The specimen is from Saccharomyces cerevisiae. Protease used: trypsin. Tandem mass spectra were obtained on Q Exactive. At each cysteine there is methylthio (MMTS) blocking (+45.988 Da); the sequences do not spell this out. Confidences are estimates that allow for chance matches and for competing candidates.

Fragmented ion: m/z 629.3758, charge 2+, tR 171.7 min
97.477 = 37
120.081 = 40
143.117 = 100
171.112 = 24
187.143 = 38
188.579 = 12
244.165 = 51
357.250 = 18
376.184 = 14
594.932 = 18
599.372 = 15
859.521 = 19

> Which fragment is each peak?
y2 at 244.165; y3 at 357.250; y5 at 599.372; y7 at 859.521; b2 at 171.112; a2 at 143.117; internal-LDF at 376.184; imm(F) at 120.081

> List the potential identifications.
GILDFLLELPK (almost certain, 99%)

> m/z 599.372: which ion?
Ion: y5. m/z: 599.372. Corresponds to the last 5 residues (LELPK), charge 1+.

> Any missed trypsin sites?
None were missed.